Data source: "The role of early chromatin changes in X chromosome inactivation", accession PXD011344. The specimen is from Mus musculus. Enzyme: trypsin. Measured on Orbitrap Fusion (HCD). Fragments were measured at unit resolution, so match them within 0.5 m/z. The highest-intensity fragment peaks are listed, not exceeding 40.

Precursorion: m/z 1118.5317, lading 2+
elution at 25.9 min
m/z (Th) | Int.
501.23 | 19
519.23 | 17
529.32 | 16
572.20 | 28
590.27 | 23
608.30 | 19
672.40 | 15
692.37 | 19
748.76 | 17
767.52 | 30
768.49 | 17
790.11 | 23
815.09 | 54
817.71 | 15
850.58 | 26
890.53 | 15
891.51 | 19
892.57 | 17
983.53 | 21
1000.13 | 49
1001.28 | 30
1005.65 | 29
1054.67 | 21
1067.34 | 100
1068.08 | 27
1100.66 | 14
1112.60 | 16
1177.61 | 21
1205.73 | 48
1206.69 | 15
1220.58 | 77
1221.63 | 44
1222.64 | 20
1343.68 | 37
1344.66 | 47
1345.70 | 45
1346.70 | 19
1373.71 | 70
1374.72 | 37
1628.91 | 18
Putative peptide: STCSSAAPSAPAPAMTISENKSK, probability 60%
Identified fragments:
519.23	b6-H2O
590.27	b7-H2O
608.30	b7
692.37	y6
815.09	y16++
850.58	y17++
1205.73	y11
1206.69	y11 isotope
1373.71	y13
1374.72	y13 isotope
1628.91	y16